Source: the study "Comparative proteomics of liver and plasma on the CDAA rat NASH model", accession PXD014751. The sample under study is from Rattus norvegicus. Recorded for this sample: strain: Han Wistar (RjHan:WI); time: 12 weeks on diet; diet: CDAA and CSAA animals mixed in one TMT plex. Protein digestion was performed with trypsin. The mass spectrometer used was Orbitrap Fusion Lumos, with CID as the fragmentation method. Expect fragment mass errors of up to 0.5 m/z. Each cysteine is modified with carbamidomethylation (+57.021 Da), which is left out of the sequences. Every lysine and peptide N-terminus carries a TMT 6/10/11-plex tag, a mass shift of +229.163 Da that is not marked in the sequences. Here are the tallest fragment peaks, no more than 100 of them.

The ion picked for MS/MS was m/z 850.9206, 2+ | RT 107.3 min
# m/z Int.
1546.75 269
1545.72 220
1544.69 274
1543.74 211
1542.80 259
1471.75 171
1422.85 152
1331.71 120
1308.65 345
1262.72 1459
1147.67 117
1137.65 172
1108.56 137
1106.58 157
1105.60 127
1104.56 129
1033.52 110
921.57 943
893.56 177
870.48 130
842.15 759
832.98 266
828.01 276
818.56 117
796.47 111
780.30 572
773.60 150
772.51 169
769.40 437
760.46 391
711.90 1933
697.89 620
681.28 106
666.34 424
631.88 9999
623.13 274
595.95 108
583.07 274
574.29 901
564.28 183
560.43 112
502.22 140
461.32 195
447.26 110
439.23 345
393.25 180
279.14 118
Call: YGNKPEDCPY (0.99)
Mods: only the fixed ones
Formula: C70[13C]8H115N15[15N]2O23S
Explained intensity: 73%
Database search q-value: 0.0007
Protein match: Glycogen debranching enzyme (Agl, A6HVA9)
Residues: 495-504
Neutral mass: 1699.827 Da
Order not shown by the fragments: G2-N3, P5-E6
Ion assignments: y2 (279.14) | b1 (393.25) | y3 (439.23) | b3 (564.28) | b6^2 (574.29) | b7^2 (631.88) | b8^2 (711.90) | b9^2 (760.46) | y6 (780.30) | parent-H2O^2 (842.15) | b4 (921.57) | b6 (1147.67) | b7 (1262.72) | y9 (1308.65)